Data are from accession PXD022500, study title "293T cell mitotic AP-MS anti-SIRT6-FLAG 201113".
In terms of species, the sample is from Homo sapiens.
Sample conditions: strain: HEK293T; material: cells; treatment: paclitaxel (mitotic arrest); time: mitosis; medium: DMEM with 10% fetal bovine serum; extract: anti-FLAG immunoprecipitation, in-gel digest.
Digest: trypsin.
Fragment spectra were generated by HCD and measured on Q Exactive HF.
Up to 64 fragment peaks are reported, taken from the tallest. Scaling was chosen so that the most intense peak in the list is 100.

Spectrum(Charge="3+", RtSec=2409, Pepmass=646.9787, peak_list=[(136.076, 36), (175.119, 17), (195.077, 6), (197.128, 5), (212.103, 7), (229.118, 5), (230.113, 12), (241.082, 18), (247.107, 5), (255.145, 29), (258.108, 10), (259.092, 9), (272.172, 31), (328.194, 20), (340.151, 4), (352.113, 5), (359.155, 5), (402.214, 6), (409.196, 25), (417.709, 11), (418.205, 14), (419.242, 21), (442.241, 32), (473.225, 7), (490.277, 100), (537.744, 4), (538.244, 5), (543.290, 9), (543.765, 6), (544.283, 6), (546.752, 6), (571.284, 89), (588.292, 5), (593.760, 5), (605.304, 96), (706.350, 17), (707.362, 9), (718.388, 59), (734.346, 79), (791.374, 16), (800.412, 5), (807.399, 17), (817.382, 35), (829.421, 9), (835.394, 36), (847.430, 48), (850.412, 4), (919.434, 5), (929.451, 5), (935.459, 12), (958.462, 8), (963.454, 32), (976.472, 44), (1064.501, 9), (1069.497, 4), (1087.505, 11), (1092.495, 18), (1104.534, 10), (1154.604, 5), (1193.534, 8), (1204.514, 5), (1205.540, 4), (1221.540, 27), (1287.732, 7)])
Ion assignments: 175.119 (y1 +R); 272.172 (y2 +P); 419.242 (y3 +F); 490.277 (y4 +A); 605.304 (y5 +D); 718.388 (y6 +I); 847.430 (y7 +E); 976.472 (y8 +E); 1104.534 (y9 +Q); 442.241 (b3 +[Carbamidomethyl]-RLD); 571.284 (b4 +E); 734.346 (b5 +Y); 835.394 (b6 +T); 418.205 (b6++); 963.454 (b7 +Q); 1092.495 (b8 +E); 546.752 (b8++); 1221.540 (b9 +E); 255.145 (y2-NH3); 402.214 (y3-NH3); 829.421 (y7-H2O); 958.462 (y8-H2O); 1087.505 (y9-NH3); 543.765 (y9-H2O++); 817.382 (b6-H2O); 409.196 (b6-H2O++); 473.225 (b7-H2O++); 537.744 (b8-H2O++); 538.244 (b8-NH3++); 1204.514 (b9-NH3); 543.290 (a4); 706.350 (a5); 807.399 (a6); 935.459 (a7); 1064.501 (a8); 212.103 (TQ-H2O internal); 229.118 (LD internal); 230.113 (TQ internal); 241.082 (EE-H2O internal); 258.108 (QE internal); 259.092 (EE internal); 359.155 (TQE internal); 136.076 (Imm-Y)
Top candidate: [Carbamidomethyl]-RLDEYTQEEIDAFPR
Assignment confidence: 0.65
Next best: RLD[Carbamidomethyl]EYTQEEIDAFPR (confidence 0.05); something unlisted (confidence 0.30)
The fragments leave the site open.
Observed mass: 1937.914 Da